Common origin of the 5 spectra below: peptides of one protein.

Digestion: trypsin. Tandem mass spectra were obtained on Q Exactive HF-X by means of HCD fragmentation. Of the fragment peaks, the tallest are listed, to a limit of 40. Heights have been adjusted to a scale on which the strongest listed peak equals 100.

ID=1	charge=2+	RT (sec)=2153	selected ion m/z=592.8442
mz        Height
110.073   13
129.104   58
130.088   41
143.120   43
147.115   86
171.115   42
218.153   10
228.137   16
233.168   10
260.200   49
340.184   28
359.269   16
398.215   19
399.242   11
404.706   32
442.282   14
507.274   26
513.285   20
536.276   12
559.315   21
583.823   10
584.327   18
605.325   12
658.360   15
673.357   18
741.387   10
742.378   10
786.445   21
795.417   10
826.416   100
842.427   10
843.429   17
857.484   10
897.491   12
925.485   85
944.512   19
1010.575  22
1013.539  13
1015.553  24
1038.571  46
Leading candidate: RIENPSEVLK
Match confidence: very strong
Close rivals: none close
Annotated peaks:
b7+: 826.416
y1+: 147.115
b8+: 925.485
y1-H2O+: 129.104
y2+: 260.200
b9+: 1038.571
y1-NH3+: 130.088
b7-H2O++: 404.706
b6-H2O++: 340.184
a9+: 1010.575
y7+: 786.445
b4+: 513.285
p-NH3++: 584.327
y3+: 359.269
a8+: 897.491
b3+: 399.242

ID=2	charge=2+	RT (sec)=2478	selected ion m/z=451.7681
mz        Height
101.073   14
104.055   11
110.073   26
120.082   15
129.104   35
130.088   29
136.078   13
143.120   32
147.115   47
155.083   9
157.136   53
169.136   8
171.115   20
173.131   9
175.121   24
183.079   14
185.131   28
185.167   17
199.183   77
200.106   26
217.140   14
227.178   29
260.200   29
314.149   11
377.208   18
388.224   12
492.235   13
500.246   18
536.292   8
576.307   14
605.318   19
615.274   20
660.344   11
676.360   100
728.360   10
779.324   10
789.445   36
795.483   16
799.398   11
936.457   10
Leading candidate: ILALDTEK
Match confidence: very strong
Close rivals: none close
Annotated peaks:
y6+: 676.360
a2+: 199.183
int LA-CO: 157.136
y1+: 147.115
y7+: 789.445
y1-H2O+: 129.104
y1-NH3+: 130.088
b2+: 227.178
int LA: 185.131
y5+: 605.318
y3+: 377.208
y4+: 492.235

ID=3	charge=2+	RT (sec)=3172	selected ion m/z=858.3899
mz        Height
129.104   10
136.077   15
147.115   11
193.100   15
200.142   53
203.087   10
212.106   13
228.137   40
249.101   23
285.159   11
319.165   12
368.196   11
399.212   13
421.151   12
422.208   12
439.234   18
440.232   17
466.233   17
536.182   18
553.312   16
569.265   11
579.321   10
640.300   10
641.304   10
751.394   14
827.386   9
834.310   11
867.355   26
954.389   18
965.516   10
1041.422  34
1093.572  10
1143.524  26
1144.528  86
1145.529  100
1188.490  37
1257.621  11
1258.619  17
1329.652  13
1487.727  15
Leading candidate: [Gln->pyro-Glu]-QHGDDSGATLGDIFGDK
Match confidence: very strong
Close rivals: none close
Annotated peaks:
b2+: 249.101
b5+: 536.182
y4+: 466.233
y3+: 319.165
b4+: 421.151
y1+: 147.115
b9-H2O+: 834.310
y11+: 1093.572
y1-H2O+: 129.104
y5+: 579.321
Probably co-isolated: NLGTALPGYWAGSYDK, 2+, precursor 856.92. Ions: b2+ 228.137, b3+ 285.159, y5+ 569.265, y6+ 640.300, y10+ 1143.524

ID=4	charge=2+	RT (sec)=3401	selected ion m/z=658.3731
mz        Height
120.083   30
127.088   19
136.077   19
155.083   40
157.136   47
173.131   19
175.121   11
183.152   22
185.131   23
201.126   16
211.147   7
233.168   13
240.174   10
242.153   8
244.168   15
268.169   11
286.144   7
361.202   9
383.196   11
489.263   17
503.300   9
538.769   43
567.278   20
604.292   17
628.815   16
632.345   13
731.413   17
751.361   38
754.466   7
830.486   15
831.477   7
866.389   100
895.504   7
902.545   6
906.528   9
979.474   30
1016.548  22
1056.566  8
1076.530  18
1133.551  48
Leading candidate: LSVGEVVEGTVAR
Match confidence: very strong
Close rivals: none close
Annotated peaks:
y10+: 1016.548
a2+: 173.131
y7+: 731.413
b2+: 201.126
y8+: 830.486
y6+: 632.345
y1+: 175.121
y5+: 503.300
Probably co-isolated: ALGPIDFDQWR, 2+, precursor 659.34. Ions: b2+ 185.131, b3+ 242.153, y2+ 361.202, y3+ 489.263, y4+ 604.292, y5+ 751.361, y6+ 866.389, y7+ 979.474, y8+ 1076.530, y9+ 1133.551

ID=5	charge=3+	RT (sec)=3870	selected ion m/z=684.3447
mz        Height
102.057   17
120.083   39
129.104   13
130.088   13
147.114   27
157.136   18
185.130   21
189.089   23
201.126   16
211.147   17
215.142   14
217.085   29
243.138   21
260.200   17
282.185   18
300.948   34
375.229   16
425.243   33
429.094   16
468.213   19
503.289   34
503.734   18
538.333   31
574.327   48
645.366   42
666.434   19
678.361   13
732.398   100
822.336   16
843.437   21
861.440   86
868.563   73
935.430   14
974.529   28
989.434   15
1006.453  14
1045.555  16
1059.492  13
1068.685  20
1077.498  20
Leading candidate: SETNNEFLAALESAADQIK
Match confidence: very strong
Close rivals: none close
Annotated peaks:
y7+: 732.398
y8+: 861.440
y5+: 574.327
y6+: 645.366
imm F: 120.083
y4+: 503.289
b2+: 217.085
y9+: 974.529
y1+: 147.114
a2+: 189.089
int LA: 185.130
y8-H2O+: 843.437
int LE: 243.138
b10+: 1077.498
int LA-CO: 157.136
y2+: 260.200
imm E: 102.057
b7+: 822.336
b9-NH3+: 989.434
int LE-CO: 215.142
b9+: 1006.453
b8+: 935.430
b10-H2O+: 1059.492
y1-H2O+: 129.104
y1-NH3+: 130.088

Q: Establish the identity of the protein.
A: 30S ribosomal protein S1 (rpsA, A0AB35G0T7, Leuconostoc gelidum).

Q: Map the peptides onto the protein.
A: SETNNEFLAALESAADQIK (2-20), LSVGEVVEGTVAR (195-207), ILALDTEK (251-258), RIENPSEVLK (319-328), QHGDDSGATLGDIFGDK (380-396).

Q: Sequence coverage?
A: The sequence coverage is 67 of 397 residues, equal to 17%.